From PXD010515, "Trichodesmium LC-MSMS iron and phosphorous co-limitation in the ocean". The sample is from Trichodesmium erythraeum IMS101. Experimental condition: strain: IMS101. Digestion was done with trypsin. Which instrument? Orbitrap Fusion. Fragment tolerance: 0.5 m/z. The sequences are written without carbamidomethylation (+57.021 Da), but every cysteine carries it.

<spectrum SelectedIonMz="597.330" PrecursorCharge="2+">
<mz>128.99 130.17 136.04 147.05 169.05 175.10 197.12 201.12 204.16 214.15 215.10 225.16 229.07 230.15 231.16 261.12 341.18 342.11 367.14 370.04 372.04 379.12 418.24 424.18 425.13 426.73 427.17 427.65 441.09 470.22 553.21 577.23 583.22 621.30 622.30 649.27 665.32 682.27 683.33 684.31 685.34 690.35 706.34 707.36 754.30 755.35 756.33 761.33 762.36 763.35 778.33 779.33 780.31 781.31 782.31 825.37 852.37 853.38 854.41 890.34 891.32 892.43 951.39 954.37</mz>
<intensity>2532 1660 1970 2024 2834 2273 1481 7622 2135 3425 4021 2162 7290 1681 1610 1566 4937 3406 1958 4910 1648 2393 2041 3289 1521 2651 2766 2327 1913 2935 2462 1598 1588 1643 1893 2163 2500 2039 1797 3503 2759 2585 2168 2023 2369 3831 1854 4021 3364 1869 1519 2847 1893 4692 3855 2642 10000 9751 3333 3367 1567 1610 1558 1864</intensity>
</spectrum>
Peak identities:
y1-18: 128.99
y1: 147.05
a2: 201.12
y2: 204.16
b2: 229.07
y3: 341.18
y8^2: 426.73
y4: 470.22
y5: 583.22
y6: 684.31
b7-18: 706.34
y7: 755.35
y7 13C: 756.33
y8: 852.37
Sequence: DLIPATLEHGK (0.99)
Formula: C53H88N14O17
Matched intensity: 30%
Bond coverage: 9 of 10
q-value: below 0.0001
Protein: Isocitrate dehydrogenase [NADP] (Tery_0071, Q11A94)
Protein's organism: Trichodesmium erythraeum
Observed mass: 1192.645 Da
Residues whose order the peaks leave open: D1-L2